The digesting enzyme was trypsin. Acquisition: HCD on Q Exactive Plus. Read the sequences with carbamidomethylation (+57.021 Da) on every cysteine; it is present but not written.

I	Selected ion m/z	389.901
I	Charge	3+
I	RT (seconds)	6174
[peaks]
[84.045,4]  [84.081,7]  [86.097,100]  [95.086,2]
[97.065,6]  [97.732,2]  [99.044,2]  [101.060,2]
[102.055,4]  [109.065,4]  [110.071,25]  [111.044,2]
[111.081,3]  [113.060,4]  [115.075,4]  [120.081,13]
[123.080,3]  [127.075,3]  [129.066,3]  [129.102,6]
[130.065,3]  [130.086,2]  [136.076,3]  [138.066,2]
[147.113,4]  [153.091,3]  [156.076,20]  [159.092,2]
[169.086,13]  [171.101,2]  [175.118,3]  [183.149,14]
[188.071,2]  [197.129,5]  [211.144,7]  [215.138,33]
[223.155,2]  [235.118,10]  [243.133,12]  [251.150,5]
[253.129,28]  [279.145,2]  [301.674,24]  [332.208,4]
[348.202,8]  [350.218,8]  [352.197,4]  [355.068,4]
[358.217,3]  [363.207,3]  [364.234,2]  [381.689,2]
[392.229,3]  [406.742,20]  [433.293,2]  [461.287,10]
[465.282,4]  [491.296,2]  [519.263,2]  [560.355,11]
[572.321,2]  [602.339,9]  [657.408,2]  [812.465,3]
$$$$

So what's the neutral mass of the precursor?
1166.681 Da, from (m/z − 1.00728) × 3.

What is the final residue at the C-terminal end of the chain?
H = histidine.

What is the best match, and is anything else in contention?
IEIPIHIVPH - 99%

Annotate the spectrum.
84.045: imm(E-H2O) | 86.097: imm(L/I) | 102.055: imm(E) | 110.071: imm(H) | 138.066: y1-H2O | 156.076: y1 | 183.149: internal IP-CO | 197.129: internal VP | 211.144: internal IP | 215.138: a2 | 223.155: internal IH-CO | 235.118: y2-H2O | 243.133: b2 | 251.150: internal IH | 253.129: y2 | 301.674: y5 2+ | 348.202: internal PIH | 350.218: internal HIV | 352.197: y3 | 358.217: y6 2+ | 364.234: internal IHI | 406.742: y7 2+ | 461.287: internal IPIH | 465.282: y4 | 560.355: internal PIHIV | 602.339: y5 | 657.408: internal PIHIVP

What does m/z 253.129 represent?
At m/z 253.129 the ion is y2, which denotes the last 2 residues (PH), charge 1+.

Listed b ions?
b2.

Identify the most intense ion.
The peak at m/z 86.097 comes from imm(L/I), that is, the immonium ion of leucine or isoleucine.

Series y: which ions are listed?
y1, y2, y3, y4, y5, y6 and y7.